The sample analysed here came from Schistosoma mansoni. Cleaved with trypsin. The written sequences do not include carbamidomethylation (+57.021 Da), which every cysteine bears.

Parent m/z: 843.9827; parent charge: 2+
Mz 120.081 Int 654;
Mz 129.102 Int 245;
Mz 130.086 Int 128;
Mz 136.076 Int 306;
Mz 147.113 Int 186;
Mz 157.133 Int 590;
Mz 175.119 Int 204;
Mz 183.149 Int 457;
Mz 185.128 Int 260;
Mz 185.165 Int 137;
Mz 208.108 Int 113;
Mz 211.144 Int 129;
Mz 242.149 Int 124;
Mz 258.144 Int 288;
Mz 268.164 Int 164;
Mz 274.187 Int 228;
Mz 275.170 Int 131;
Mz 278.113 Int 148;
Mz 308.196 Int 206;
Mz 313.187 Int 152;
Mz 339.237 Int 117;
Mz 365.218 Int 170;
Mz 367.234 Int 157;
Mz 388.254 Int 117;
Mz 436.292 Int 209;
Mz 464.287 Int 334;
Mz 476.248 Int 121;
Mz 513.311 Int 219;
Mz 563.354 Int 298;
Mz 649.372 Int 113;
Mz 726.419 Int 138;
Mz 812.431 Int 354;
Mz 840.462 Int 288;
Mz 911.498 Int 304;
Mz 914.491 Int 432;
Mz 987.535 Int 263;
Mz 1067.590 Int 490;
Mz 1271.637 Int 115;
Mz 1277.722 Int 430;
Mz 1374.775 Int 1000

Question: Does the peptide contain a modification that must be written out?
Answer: No.

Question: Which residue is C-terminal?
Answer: Lysine (K).

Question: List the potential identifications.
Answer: AIQPPIGVVYNFLQK, 99%

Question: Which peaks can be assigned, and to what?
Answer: 120.081 is imm. F, 129.102 is y1-H2O, 130.086 is y1-NH3, 136.076 is imm. Y, 147.113 is y1, 157.133 is a2, 183.149 is internal-PI-CO, 185.128 is b2, 211.144 is internal-PI, 242.149 is internal-IQ, 258.144 is y2-NH3, 268.164 is internal-PIG, 275.170 is y2, 278.113 is internal-YN, 308.196 is internal-PPI, 313.187 is b3, 365.218 is internal-PPIG, 367.234 is internal-PIGV, 388.254 is y3, 464.287 is internal-PPIGV, 476.248 is internal-VVYN, 563.354 is internal-PPIGVV, 649.372 is y5, 812.431 is y6, 911.498 is y7, 1067.590 is y9, 1277.722 is y11, 1374.775 is y12

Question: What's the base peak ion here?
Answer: m/z 1374.775 is identified as y12, representing the last 12 residues (PPIGVVYNFLQK), charge 1+.

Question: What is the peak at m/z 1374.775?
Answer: Ion y12 is the peak at m/z 1374.775: the last 12 residues (PPIGVVYNFLQK), charge 1+.